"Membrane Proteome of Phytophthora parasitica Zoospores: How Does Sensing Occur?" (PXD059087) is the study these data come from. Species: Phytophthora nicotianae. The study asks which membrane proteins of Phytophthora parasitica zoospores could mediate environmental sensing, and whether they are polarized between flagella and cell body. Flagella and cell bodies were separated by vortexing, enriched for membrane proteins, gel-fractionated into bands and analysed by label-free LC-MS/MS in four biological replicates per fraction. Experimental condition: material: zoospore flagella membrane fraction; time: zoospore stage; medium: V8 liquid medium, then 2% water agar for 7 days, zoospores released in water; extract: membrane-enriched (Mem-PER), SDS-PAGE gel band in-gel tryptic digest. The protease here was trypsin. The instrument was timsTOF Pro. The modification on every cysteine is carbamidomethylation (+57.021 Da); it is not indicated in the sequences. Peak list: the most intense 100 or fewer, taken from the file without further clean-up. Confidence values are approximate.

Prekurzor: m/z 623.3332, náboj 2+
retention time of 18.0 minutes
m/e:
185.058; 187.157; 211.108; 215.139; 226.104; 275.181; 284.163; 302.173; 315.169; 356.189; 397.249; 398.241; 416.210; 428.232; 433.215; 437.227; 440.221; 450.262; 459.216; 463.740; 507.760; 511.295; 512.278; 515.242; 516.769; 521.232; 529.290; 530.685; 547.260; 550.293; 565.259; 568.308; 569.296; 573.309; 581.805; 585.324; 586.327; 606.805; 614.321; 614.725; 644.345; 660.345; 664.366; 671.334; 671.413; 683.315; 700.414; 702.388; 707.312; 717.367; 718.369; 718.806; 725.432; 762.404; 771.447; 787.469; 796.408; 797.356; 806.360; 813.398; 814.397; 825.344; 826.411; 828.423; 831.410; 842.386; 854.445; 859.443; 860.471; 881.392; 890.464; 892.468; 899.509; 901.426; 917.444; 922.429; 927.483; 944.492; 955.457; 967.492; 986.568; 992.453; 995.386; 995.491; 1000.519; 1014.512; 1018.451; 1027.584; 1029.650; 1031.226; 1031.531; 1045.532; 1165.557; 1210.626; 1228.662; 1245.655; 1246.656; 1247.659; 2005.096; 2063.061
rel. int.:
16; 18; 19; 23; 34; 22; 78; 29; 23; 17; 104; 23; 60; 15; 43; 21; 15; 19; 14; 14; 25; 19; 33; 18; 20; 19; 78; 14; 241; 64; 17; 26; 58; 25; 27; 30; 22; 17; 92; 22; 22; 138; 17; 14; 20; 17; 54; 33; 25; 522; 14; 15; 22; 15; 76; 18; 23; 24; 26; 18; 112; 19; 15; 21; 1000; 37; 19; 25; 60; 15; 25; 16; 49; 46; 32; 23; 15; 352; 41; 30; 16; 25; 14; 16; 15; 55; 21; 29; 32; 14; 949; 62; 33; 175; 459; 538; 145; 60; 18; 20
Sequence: TLSINGINNSGR
ID confidence: almost certain, 99%
Modified residues: none
Calculated monoisotopic mass: 1244.6473 Da
Precursor mass error: +3.6 ppm
Matched intensity: 68%
Bonds covered: 9 of 11
Precursor neutral mass: 1244.652 Da
Explained peaks:
ion	m/z
y4	433.215
y5	547.260
y6	660.345
y7	717.367
y8	831.410
y8(2+)	416.210
y9	944.492
y10	1031.531
b2	215.139
b3	302.173
b5	529.290
b9	927.483
b10	1014.512
y8-H2O	813.398
y8-NH3	814.397
y9-H2O(2+)	463.740
y10-NH3(2+)	507.760
b3-H2O	284.163
b4-H2O	397.249
b5-H2O	511.295
b5-NH3	512.278
b6-H2O	568.308
b6-NH3	569.296
b8-NH3	796.408
prec-H2O(2+)	614.321
prec	1245.655
internal SIN	315.169
internal INGI	398.241
y7 M+1	718.369
prec M+1	1246.656
prec M+2	1247.659